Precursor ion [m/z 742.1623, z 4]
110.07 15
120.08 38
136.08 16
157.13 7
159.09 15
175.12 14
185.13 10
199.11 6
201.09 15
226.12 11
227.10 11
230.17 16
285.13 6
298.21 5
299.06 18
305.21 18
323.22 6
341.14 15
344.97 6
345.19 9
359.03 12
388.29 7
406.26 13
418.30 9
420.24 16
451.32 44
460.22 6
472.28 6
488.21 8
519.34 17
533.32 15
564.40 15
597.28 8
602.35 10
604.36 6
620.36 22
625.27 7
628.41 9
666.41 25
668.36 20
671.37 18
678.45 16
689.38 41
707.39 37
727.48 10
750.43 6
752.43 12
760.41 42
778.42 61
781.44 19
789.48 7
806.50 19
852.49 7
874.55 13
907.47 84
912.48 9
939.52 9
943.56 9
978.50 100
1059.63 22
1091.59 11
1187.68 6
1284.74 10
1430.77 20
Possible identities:
1. [TMTpro]-DLSSAEAILALFPENFHQNLK[TMTpro] [99%]
Elemental formula: C123[13C]14H215N29[15N]4O39
Calculated mass: 2964.6206 Da
Precursor mass error: -0.2 ppm
Share of listed intensity explained: 66%
Observed mass: 2964.620 Da
Stretches of unproven order: L9-F12, P13-F16
Assigned peaks:
110.07 15 Imm-H
120.08 38 Imm-F
136.08 16 ?
157.13 7 AI-CO internal
159.09 15 ?
175.12 14 ?
185.13 10 AI internal
199.11 6 PE-CO internal
201.09 15 AE internal
226.12 11 ?
227.10 11 PE internal
230.17 16 ?
285.13 6 FH internal
298.21 5 AIL internal
299.06 18 ?
305.21 18 tag ion
323.22 6 ?
341.14 15 PEN internal
344.97 6 ?
345.19 9 ?
359.03 12 ?
388.29 7 ?
406.26 13 ?
418.30 9 ?
420.24 16 b1
451.32 44 y1
460.22 6 ?
472.28 6 y5^2+
488.21 8 FPEN internal
519.34 17 ?
533.32 15 b2
564.40 15 y2
597.28 8 ?
602.35 10 b3-H2O
604.36 6 ?
620.36 22 b3
625.27 7 PENFH internal
628.41 9 ?
666.41 25 ?
668.36 20 ?
671.37 18 ?
678.45 16 y3
689.38 41 b4-H2O
707.39 37 b4
727.48 10 ?
750.43 6 a5
752.43 12 ?
760.41 42 b5-H2O
778.42 61 b5
781.44 19 ?
789.48 7 y4-NH3
806.50 19 y4
852.49 7 ?
874.55 13 ?
907.47 84 b6
912.48 9 ?
939.52 9 ?
943.56 9 y5
978.50 100 b7
1059.63 22 ?
1091.59 11 b8
1187.68 6 ?
1284.74 10 ?
1430.77 20 y9

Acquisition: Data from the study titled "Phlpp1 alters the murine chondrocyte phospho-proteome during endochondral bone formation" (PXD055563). Sample source (organism): Mus musculus. Recorded for this sample: material: chondrocytes; extract: total protein (unenriched); fraction: 02. The digestion used trypsin. The data come from Orbitrap Fusion Lumos.